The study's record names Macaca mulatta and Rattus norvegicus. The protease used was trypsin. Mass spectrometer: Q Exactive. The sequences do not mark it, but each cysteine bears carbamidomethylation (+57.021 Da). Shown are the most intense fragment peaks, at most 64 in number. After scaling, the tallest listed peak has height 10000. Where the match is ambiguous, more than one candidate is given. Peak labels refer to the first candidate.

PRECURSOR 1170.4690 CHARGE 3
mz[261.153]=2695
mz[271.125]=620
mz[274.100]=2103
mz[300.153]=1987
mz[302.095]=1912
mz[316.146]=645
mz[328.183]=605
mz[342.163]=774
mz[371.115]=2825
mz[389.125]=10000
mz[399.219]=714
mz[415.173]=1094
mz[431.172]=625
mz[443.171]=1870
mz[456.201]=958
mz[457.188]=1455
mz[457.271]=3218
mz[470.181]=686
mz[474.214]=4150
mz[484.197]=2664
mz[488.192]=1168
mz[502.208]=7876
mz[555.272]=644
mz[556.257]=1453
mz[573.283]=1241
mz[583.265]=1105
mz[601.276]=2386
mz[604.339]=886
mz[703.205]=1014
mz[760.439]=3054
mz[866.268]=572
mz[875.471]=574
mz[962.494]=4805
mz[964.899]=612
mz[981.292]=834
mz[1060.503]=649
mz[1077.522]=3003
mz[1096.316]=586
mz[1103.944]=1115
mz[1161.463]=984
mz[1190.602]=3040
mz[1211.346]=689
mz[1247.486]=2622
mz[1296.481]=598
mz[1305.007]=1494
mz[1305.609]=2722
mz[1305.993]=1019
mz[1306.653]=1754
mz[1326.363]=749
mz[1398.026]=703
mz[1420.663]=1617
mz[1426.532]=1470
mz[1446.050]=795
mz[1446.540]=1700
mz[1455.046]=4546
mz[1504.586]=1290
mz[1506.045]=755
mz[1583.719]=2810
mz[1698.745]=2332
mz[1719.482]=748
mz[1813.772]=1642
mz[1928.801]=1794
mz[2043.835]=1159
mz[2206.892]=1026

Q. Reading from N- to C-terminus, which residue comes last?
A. K (lysine).

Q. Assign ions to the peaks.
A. y_2 (261.153), b_3 (274.100), int. ADL (300.153), int. DAD (302.095), int. IDS (316.146), int. DLV (328.183), b_4-H2O (371.115), b_4 (389.125), int. ADLV (399.219), int. DIDS (431.172), y_4 (457.271), a_5 (474.214), b_5-H2O (484.197), b_5 (502.208), a_6 (573.283), b_6-H2O (583.265), b_6 (601.276), y_5 (604.339), y_6 (760.439), y_7 (875.471), y_8 (962.494), y_16^2+ (964.899), y_9-NH3 (1060.503), y_9 (1077.522), y_18^2+ (1103.944), y_19^2+ (1161.463), y_10 (1190.602), y_21^2+ (1247.486), y_22-NH3^2+ (1296.481), y_22^2+ (1305.007), y_24^2+ (1398.026), y_12 (1420.663), y_25^2+ (1426.532), y_26-H2O^2+ (1446.050), y_26-NH3^2+ (1446.540), y_26^2+ (1455.046), y_27^2+ (1504.586), y_13 (1583.719), y_14 (1698.745), y_15 (1813.772), y_16 (1928.801), y_17 (2043.835), y_18 (2206.892)

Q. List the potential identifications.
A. SDADLVGGGEDGDDYDDDDYDDIDSDRFPVNK
Certainty: 99%

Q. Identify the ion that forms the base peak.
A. m/z 389.125, ion b_4, the first 4 residues (SDAD), charge 1+.

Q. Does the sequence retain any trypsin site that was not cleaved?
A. 1 left uncut: after R27.

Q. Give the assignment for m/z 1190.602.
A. That's y_10 at m/z 1190.602, in other words the last 10 residues (IDSDRFPVNK), charge 1+.